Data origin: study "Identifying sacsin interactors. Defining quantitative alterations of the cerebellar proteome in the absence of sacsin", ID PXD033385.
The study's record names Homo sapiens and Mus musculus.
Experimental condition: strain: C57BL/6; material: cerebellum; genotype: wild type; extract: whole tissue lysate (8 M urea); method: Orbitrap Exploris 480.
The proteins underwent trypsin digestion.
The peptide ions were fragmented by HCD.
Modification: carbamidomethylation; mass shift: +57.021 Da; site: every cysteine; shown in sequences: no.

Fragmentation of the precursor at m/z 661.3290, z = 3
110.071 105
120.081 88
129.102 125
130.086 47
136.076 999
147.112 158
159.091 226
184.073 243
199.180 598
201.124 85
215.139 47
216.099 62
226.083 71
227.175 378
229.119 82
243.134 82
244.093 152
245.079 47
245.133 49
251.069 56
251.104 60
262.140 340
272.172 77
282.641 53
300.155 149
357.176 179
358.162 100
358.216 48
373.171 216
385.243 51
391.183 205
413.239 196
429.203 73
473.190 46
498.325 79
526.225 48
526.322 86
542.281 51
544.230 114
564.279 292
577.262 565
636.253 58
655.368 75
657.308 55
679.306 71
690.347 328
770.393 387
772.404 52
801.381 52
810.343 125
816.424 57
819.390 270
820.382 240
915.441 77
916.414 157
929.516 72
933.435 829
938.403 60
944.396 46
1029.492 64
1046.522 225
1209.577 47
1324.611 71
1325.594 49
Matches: {"LLMLIEMSLQMDPEYR": "90%"}
Elemental formula: C87H144N20O26S3
Cleavages seen: 6 of 15
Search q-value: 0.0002
Order not shown by the fragments: L4-L9, P13-R16
Peak assignments: 564.279: y4, 282.641: y4 2+, 679.306: y5 +D, 810.343: y6 +M, 938.403: y7 +Q, 227.175: b2 +LL, 358.216: b3 +M, 199.180: a2, 136.076: Y immonium